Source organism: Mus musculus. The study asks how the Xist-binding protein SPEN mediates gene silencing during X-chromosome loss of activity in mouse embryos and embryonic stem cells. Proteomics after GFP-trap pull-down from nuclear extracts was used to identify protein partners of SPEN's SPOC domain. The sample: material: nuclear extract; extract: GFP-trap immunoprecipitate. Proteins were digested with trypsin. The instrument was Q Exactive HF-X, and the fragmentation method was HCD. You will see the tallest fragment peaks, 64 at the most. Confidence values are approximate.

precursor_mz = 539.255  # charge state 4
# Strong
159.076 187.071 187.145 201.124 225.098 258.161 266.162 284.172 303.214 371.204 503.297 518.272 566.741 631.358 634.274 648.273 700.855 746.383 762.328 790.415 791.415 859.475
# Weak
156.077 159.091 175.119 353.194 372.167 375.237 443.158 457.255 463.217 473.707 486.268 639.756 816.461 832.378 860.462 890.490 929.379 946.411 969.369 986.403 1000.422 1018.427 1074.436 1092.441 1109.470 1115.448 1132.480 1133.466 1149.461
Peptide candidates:
1. GESKKDDEENYLDLFSHK (prob. 0.99)
Formula: C93H140N24O35; Theoretical neutral mass: 2152.9913 Da; Matched intensity: 64%; Bond coverage: 9 of 17; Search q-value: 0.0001; Protein: KH domain-containing, RNA-binding, signal transduction-associated protein 1 (Khdrbs1, Q60749); Location: 135-152; Taxon: Mus musculus; Stretches of unproven order: G1-E2, S3-E9, H17-K18
Ion assignments: a2 159.076; b2 187.071; int(SH) 225.098; y2-H2O 266.162; y2 284.172; y3-H2O 353.194; y3 371.204; b7-NH3²⁺ 372.167; int(DLFS) 463.217; y4 518.272; b10²⁺ 566.741; y5 631.358; b11-NH3²⁺ 639.756; b11²⁺ 648.273; y6 746.383; b13²⁺ 762.328; y7 859.475; b9-H2O 1000.422; b9 1018.427; b10-NH3 1115.448; b10 1132.480